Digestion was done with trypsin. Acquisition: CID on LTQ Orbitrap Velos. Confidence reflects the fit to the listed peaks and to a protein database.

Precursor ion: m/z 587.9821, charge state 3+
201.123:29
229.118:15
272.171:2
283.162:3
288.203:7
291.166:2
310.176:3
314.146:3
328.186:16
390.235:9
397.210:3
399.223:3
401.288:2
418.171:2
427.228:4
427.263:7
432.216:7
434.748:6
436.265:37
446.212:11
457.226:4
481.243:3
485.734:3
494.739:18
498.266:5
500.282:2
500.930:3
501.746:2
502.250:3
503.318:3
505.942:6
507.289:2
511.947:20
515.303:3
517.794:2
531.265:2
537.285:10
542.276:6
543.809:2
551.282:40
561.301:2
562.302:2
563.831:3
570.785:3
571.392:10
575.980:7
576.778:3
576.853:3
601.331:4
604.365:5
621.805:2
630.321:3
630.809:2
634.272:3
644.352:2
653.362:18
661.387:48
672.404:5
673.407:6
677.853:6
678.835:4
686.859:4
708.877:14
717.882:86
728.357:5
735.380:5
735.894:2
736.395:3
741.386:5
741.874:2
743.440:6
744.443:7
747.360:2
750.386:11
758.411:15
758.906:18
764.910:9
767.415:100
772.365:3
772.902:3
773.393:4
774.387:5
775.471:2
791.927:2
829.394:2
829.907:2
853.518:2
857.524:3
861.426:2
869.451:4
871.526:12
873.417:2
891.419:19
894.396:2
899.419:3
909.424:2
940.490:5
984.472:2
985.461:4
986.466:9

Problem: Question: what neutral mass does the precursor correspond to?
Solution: With 1.00728 as the proton mass, (m/z − 1.00728) × 3 = 1760.924 Da.

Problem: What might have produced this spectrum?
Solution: DLVEDRYPIGTIVSGK - firm, 99%

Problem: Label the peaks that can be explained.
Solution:
201.123,a(2)
229.118,b(2)
291.166,y(3)
310.176,b(3)-H2O
328.186,b(3)
390.235,y(4)
427.263,y(9)-H2O 2+
436.265,y(9) 2+
446.212,b(7) 2+
457.226,b(4)
485.734,b(8)-H2O 2+
494.739,b(8) 2+
503.318,y(5)
511.947,y(14) 3+
517.794,y(10) 2+
542.276,b(9)-H2O 2+
551.282,b(9) 2+
570.785,b(10)-H2O 2+
604.365,y(6)
621.805,b(11)-NH3 2+
630.321,b(11) 2+
653.362,y(12) 2+
661.387,y(7)
677.853,b(12)-H2O 2+
686.859,b(12) 2+
708.877,y(13)-H2O 2+
717.882,y(13) 2+
728.357,b(6)
736.395,b(13) 2+
758.411,y(14)-H2O 2+
758.906,y(14)-NH3 2+
767.415,y(14) 2+
853.518,y(9)-H2O
871.526,y(9)
891.419,b(7)